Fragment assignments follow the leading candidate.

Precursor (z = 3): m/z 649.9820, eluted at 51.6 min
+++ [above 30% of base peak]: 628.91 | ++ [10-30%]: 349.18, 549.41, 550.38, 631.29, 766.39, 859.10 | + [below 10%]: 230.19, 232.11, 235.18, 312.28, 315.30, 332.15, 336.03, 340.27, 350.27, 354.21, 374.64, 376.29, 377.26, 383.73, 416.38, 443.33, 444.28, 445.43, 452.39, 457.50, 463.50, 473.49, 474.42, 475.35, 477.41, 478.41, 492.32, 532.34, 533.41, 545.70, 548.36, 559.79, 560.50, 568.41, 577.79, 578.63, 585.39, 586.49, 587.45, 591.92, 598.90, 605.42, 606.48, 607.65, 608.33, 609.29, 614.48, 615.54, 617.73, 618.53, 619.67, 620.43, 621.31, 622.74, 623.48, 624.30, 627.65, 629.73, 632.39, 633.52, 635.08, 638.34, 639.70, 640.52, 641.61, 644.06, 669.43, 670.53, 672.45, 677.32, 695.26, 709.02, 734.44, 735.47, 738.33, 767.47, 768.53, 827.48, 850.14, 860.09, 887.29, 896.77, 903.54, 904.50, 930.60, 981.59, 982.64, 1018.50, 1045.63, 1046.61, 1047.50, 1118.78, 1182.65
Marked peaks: y2 (232.11) | y8 2+ (383.73) | y9 2+ (452.39) | y6 (532.34) | y6 M+1 (533.41) | y11-H2O 2+ (550.38) | b9 2+ (591.92) | y12-H2O 2+ (598.90) | b4 (620.43) | b10-H2O 2+ (631.29) | b10 2+ (640.52) | y7 (669.43) | b5 (734.44) | b5 M+1 (735.47) | y8 (766.39) | y8 M+1 (767.47) | b15 2+ (859.10) | y10 (1018.50) | b8 (1045.63) | b8 M+1 (1046.61)
Plausible peptides: {"(+229.16)-GSVM(+15.99)NPVDHPHGGGEGR": "99%"}
Modifications: a TMT 6/10/11-plex tag on the N-terminus and oxidation on M4; Chemical formula: C77[13C]4H127N26[15N]O27S; Calculated monoisotopic mass: 1946.9220 Da; Mass error: +1.1 ppm; Share of listed intensity explained: 29%; Cleavages seen: 8 of 16; Neutral mass: 1946.924 Da; Order taken from the database: G1-M4, P6-V7, G12-E15, G16-R17

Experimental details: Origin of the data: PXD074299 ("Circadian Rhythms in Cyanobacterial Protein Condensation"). The biological source of the sample is Synechococcus elongatus PCC 7942 = FACHB-805. Sample details: strain: PCC 7942; time: dawn; extract: soluble supernatant fraction. Protein digestion was performed with trypsin. Run on Orbitrap Fusion Lumos, fragmented with CID. Fragment m/z values are accurate only to about 0.5.